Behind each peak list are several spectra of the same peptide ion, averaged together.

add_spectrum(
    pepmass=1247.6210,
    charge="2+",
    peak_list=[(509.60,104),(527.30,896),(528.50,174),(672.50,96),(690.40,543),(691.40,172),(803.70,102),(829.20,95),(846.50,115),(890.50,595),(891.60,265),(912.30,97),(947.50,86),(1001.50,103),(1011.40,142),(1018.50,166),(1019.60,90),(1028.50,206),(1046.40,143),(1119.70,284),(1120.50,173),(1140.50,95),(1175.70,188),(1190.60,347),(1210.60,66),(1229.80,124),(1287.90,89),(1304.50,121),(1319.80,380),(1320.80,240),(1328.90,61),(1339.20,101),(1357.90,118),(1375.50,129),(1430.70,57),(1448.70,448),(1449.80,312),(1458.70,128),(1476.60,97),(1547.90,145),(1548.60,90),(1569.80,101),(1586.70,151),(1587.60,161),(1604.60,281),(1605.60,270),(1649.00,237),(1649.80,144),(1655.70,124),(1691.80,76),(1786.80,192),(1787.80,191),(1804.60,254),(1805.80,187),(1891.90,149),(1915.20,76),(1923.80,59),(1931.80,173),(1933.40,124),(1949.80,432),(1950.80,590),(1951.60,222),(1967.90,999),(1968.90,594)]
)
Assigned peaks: 1967.90: b18; 527.30: y5; 890.50: y8; 1968.90: b18 M+1; 1950.80: b18-NH3; 690.40: y6; 1448.70: y13; 1949.80: b18-H2O; 1319.80: y12; 1190.60: y11; 1449.80: y13 M+1; 1119.70: y10; 1604.60: b15; 1605.60: b15 M+1; 891.60: y8 M+1; 1804.60: b17; 1320.80: y12 M+1; 1649.00: y15; 1028.50: b10-H2O; 1786.80: b17-H2O; 1175.70: b11; 1120.50: y10 M+1; 691.40: y6 M+1; 1018.50: y9 or a10; 1587.60: b15-NH3; 1586.70: b15-H2O; 1891.90: y17; 1547.90: y14; 1649.80: y15 M+1; 1046.40: b10; 1375.50: b13; 1458.70: b14-H2O; 1304.50: b12; 846.50: b8; 1001.50: y9-NH3; 803.70: y7; 1476.60: b14; 672.50: y6-H2O; 829.20: b8-NH3; 947.50: b9; 1691.80: b16; 1430.70: y13-H2O
Call: SPAEAFNETVEEATQSLYPLIGK (confidence 0.99)
PTMs: none | Molecular formula: C111H172N26O39 | Matched intensity: 81% | Bond coverage: 12 of 22 | Organism: Schizosaccharomyces pombe | Residues the ladder does not order: S1-F6, N7-E8, P19-K23

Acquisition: Origin (species): Schizosaccharomyces pombe. Precursor fragmentation: CID. Fragment tolerance: 0.5 m/z.